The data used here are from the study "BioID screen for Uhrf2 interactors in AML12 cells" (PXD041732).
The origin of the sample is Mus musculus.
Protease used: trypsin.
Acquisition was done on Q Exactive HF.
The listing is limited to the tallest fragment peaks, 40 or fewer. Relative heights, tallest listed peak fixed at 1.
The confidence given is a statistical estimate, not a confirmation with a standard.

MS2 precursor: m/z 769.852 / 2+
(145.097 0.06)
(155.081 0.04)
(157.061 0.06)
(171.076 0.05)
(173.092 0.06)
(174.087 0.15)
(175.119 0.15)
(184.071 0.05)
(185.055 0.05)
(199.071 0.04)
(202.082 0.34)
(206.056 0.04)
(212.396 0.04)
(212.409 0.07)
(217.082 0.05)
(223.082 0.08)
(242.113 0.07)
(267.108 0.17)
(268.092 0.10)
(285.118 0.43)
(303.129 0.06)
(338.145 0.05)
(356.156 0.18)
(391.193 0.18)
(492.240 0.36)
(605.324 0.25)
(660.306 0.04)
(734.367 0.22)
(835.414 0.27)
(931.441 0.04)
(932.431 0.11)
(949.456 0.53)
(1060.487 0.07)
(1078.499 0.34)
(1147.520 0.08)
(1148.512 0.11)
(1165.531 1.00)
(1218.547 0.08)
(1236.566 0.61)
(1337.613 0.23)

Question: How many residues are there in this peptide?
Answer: The peptide is 14 residues long.

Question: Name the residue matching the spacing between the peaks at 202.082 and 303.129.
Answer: The difference is 101.047, which corresponds to threonine (T), residue mass 101.048.

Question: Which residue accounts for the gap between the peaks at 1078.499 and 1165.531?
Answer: Peak-to-peak difference 87.032; matches serine (S), residue mass 87.032.

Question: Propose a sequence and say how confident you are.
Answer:
  NSTASENTEITSER: very high

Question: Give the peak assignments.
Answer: y10 at 1165.531, y11 at 1236.566, y8 at 949.456, b3-H2O at 285.118, y4 at 492.240, b2 at 202.082, y9 at 1078.499, y7 at 835.414, y5 at 605.324, y12 at 1337.613, y6 at 734.367, y3 at 391.193, b4-H2O at 356.156, y1 at 175.119, a2 at 174.087, y8-NH3 at 932.431, b11 at 1148.512, y10-H2O at 1147.520, y11-H2O at 1218.547, y9-H2O at 1060.487, internal-TA at 173.092, b3 at 303.129, internal-TA-CO at 145.097, b2-NH3 at 185.055, b2-H2O at 184.071, internal-SE at 217.082, y12-H2O^2+ at 660.306, y8-H2O at 931.441, internal-TA-H2O at 155.081, internal-SE-H2O at 199.071

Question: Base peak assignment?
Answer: The ion observed at m/z 1165.531 is y10. It represents the last 10 residues (SENTEITSER), charge 1+.